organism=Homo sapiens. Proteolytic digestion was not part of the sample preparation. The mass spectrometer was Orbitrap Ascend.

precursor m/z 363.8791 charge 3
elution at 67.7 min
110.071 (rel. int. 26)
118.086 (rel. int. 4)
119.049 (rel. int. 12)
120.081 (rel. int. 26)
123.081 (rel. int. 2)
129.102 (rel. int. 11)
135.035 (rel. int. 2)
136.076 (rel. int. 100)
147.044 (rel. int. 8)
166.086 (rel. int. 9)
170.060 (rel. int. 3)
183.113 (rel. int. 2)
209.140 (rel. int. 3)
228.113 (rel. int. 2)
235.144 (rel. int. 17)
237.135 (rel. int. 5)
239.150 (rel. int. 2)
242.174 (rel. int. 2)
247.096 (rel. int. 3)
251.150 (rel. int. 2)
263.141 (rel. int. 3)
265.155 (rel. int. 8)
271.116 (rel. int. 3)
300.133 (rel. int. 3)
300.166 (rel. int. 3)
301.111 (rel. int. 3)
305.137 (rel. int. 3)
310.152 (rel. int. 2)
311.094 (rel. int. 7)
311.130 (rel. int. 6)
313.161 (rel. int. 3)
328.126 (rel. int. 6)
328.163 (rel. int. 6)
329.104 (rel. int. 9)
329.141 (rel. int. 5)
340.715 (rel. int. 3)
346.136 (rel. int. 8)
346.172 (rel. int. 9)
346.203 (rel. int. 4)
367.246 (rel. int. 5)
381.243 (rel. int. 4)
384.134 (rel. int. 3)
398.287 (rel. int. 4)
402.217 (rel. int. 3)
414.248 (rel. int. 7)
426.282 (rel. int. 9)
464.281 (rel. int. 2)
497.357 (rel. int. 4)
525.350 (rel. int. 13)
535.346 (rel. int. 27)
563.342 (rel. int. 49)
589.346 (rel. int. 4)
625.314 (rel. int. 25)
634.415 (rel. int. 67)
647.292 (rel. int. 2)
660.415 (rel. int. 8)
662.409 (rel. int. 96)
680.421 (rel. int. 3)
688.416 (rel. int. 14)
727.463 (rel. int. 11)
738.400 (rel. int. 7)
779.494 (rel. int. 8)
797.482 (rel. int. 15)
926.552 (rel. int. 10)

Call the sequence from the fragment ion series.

Precursor record: m/z 363.8791 | charge 3+ | neutral mass 1088.615 Da.

y ladder from the C-terminus, baseline water + proton = 19.018:
y1 166.086: +147.068 = F
y2 265.155: +99.069 = V
y3 402.217: +137.062 = H
y 926.552: +524.335 = residues left unassigned
What is left from the last y ion to MH+: 163.07 = Y

The b-ion series, read from the N-terminus, with a start of 1.007 (one proton):
b2 263.141: +262.134 = a gap, perhaps V + Y
b 589.346: +326.205 = residues left unassigned
b 688.416: +99.070 = V
Last b -> MH+ - H2O (whole peptide): 383.20 = residues left unassigned

Joining the ladders at b 263.141 and y 926.552: 99.06 = V

Together the steps give YV[326.205]VHVF, with each open stretch written as its mass.

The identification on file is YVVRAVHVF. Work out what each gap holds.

326.205 = VRA (calculated 326.207)
Calculated mass 1088.613 Da; observed 1088.615 Da.

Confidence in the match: secure
Fragment annotation: [(166.086, "y1"), (265.155, "y2"), (402.217, "y3"), (414.248, "y7(2+)"), (926.552, "y8"), (263.141, "b2"), (589.346, "b5"), (688.416, "b6"), (235.144, "a2"), (426.282, "int. VVRA"), (110.071, "imm. H"), (120.081, "imm. F"), (136.076, "imm. Y")]